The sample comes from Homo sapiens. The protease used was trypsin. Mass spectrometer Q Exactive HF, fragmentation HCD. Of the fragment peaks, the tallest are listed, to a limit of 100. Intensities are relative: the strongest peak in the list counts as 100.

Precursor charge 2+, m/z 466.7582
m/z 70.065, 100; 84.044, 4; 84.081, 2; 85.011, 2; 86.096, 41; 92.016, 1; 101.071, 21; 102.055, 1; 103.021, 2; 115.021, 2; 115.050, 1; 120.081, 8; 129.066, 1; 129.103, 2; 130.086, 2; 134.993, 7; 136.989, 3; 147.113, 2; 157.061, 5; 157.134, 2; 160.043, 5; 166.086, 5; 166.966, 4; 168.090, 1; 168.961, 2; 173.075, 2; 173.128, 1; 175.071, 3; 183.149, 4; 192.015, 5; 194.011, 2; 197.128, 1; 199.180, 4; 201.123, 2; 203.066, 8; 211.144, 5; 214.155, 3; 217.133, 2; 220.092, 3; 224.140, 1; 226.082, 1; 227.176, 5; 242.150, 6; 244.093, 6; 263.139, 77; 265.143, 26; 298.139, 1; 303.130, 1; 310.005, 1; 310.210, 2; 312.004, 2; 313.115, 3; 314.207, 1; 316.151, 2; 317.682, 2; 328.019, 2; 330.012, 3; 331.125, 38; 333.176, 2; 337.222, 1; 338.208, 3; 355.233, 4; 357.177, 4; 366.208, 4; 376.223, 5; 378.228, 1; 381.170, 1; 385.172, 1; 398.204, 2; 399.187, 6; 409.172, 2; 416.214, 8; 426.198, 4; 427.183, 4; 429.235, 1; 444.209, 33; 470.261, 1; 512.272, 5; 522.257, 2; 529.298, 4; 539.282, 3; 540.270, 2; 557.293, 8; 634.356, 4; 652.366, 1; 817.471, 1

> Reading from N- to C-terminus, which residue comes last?
F = phenylalanine.

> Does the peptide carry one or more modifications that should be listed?
No reportable modification.

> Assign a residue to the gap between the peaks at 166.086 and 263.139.
The residue matching the gap of 97.053 is proline (P), residue mass 97.053.

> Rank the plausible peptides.
1. SDQLILPF | 0.99

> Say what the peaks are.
{"70.065": "immonium P", "263.139": "y_2", "86.096": "immonium L/I", "331.125": "b_3", "444.209": "b_4", "101.071": "immonium Q", "203.066": "b_2", "120.081": "immonium F", "557.293": "b_5", "416.214": "a_4", "244.093": "int. DQ", "242.150": "int. QL", "376.223": "y_3", "166.086": "y_1", "211.144": "int. LP", "227.176": "int. LI", "355.233": "int. QLI", "426.198": "b_4-H2O", "84.044": "immonium Q-NH3", "199.180": "int. LI-CO", "529.298": "a_5", "183.149": "int. LP-CO", "357.177": "int. DQL", "427.183": "b_4-NH3", "175.071": "a_2", "313.115": "b_3-H2O", "214.155": "int. QL-CO", "539.282": "b_5-H2O", "540.270": "b_5-NH3", "470.261": "int. DQLI", "303.130": "a_3", "652.366": "b_6-H2O"}

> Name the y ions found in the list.
y1, y2 and y3.

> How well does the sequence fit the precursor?
Compared with the calculated m/z (466.7580), the error amounts to +0.4 ppm.

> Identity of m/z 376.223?
m/z 376.223 is assigned as y_3, that is, the last 3 residues (LPF), charge 1+.